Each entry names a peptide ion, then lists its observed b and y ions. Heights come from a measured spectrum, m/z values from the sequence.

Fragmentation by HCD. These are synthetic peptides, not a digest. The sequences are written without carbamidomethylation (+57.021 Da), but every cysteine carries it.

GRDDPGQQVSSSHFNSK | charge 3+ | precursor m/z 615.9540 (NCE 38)
147.113	8	y1
214.130	3	b2
222.596	1	b4^2
234.145	10	y2
271.122	7	b5^2
299.633	30	b6^2
316.661	4	y5^2
329.157	6	b3
348.188	13	y3
360.177	2	y6^2
363.662	26	b7^2
403.693	2	y7^2
427.691	9	b8^2
444.184	100	b4
447.209	5	y8^2
495.256	19	y4
541.237	11	b5
598.258	44	b6
632.315	13	y5
719.347	10	y6
726.317	41	b7
759.353	2	y14^2
806.379	12	y7
854.375	26	b8
893.411	38	y8
953.444	1	b9
992.480	11	y9
1120.538	2	y10

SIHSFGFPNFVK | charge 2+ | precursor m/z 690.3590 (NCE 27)
147.113	11	y1
201.123	3	b2
246.181	6	y2
338.182	35	b3
393.250	2	y3
425.214	14	b4
494.238	3	b9^2
507.293	2	y4
567.772	5	b10^2
572.283	4	b5
590.301	100	y10^2
604.345	20	y5
629.304	4	b6
646.843	2	y11^2
751.414	3	y6
776.373	10	b7
808.435	21	y7
955.504	22	y8
987.468	6	b9
1042.536	47	y9
1134.537	6	b10
1179.595	7	y10
1233.605	4	b11

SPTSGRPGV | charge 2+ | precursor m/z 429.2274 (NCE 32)
118.086	1	y1
185.092	19	b2
272.160	12	y3
286.140	3	b3
342.177	2	b7^2
385.711	27	y8^2
428.262	1	y4
485.283	22	y5
572.315	70	y6
586.294	1	b6
673.363	100	y7
683.347	13	b7
740.369	2	b8
770.416	5	y8

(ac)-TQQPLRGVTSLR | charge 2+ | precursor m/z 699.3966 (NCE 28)
175.119	100	y1
272.124	12	b2
288.203	8	y2
375.235	10	y3
394.741	3	y7^2
400.183	14	b3
476.283	11	y4
499.809	18	y9^2
563.838	8	y10^2
575.351	3	y5
627.867	5	y11^2
632.373	40	y6
766.421	18	b6
823.442	4	b7
922.510	12	b8
1023.558	12	b9
1110.590	16	b10
1223.674	34	b11

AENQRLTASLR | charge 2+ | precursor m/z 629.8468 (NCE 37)
175.119	100	y1
201.087	28	b2
288.203	96	y2
315.130	5	b3
375.235	10	y3
407.214	2	b7^2
408.756	3	y7^2
443.188	2	b4
446.272	21	y4
472.785	8	y8^2
529.807	39	y9^2
547.320	36	y5
599.290	12	b5
660.404	45	y6
712.374	3	b6
813.421	7	b7
884.458	11	b8
971.490	29	b9
1084.575	13	b10

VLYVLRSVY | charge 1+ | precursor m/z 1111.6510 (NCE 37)
182.081	2	y1
213.160	69	b2
376.223	100	b3
475.292	22	b4
524.283	7	y4
588.376	4	b5
637.367	6	y5
736.435	4	y6
744.477	19	b6
831.509	8	b7
899.499	2	y7
930.577	4	b8